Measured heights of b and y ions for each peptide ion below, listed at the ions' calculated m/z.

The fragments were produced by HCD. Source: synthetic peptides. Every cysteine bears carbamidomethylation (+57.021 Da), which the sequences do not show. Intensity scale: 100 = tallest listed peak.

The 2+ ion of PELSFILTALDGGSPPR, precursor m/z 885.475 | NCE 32
175.1190 ... 3 = y1
227.1026 ... 79 = b2
272.1717 ... 2 = y2
340.1867 ... 57 = b3
369.2245 ... 27 = y3
427.2187 ... 23 = b4
456.2565 ... 4 = y4
513.2780 ... 4 = y5
570.2994 ... 53 = y6
574.2871 ... 35 = b5
685.3264 ... 24 = y7
687.3712 ... 31 = b6
798.4105 ... 33 = y8
800.4553 ... 8 = b7
869.4476 ... 46 = y9
901.5029 ... 4 = b8
970.4952 ... 87 = y10
972.5400 ... 3 = b9
1083.5793 ... 100 = y11
1196.6633 ... 51 = y12
1200.6511 ... 2 = b11
1343.7318 ... 25 = y13
1430.7638 ... 27 = y14
1543.8479 ... 12 = y15
1672.8905 ... 2 = y16

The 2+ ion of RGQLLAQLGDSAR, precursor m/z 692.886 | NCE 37
175.1190 ... 54 = y1
214.1299 ... 3 = b2
246.1561 ... 7 = y2
320.2005 ... 4 = b6 2+
333.1881 ... 100 = y3
342.1884 ... 3 = b3
384.2298 ... 2 = b7 2+
440.7718 ... 1 = b8 2+
448.2150 ... 3 = y4
455.2725 ... 8 = b4
505.2365 ... 8 = y5
568.3566 ... 18 = b5
570.3120 ... 1 = b11 2+
618.3206 ... 8 = y6
639.3937 ... 16 = b6
746.3792 ... 8 = y7
767.4523 ... 25 = b7
817.4163 ... 17 = y8
880.5363 ... 7 = b8
930.5003 ... 14 = y9
937.5578 ... 7 = b9
1043.5844 ... 8 = y10
1052.5847 ... 62 = b10
1139.6167 ... 5 = b11
1171.6429 ... 5 = y11
1210.6538 ... 5 = b12
1228.6644 ... 18 = y12

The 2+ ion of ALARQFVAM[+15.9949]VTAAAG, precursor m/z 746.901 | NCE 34
147.0764 ... 16 = y2
185.1284 ... 11 = b2
218.1135 ... 12 = y3
256.1656 ... 2 = b3
289.1506 ... 4 = y4
390.1983 ... 2 = y5
393.7347 ... 11 = b7 2+
412.2667 ... 9 = b4
429.2532 ... 46 = b8 2+
489.2667 ... 5 = y6
502.7709 ... 100 = b9 2+
540.3253 ... 9 = b5
552.3051 ... 15 = b10 2+
602.8290 ... 42 = b11 2+
638.3475 ... 21 = b12 2+
673.8661 ... 6 = b13 2+
687.3937 ... 26 = b6
786.4621 ... 69 = b7
857.4992 ... 83 = b8
1004.5346 ... 56 = b9
1103.6030 ... 14 = b10
1204.6506 ... 3 = b11
1275.6877 ... 6 = b12

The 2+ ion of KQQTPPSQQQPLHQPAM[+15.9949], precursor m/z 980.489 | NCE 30
166.0532 ... 12 = y1
237.0903 ... 12 = y2
257.1608 ... 8 = b2
334.1431 ... 92 = y3
385.2194 ... 16 = b3
462.2017 ... 24 = y4
486.2671 ... 56 = b4
583.3198 ... 4 = b5
599.2606 ... 16 = y5
737.8590 ... 40 = y13 2+
749.8917 ... 28 = b13 2+
809.3975 ... 36 = y7
813.9210 ... 100 = b14 2+
862.4474 ... 8 = b15 2+
895.4632 ... 8 = b8
897.9659 ... 28 = b16 2+
916.4414 ... 8 = y16 2+
937.4560 ... 4 = y8
1023.5218 ... 8 = b9
1151.5803 ... 20 = b10
1361.7172 ... 8 = b12
1377.6580 ... 4 = y12
1474.7107 ... 20 = y13
1498.7761 ... 4 = b13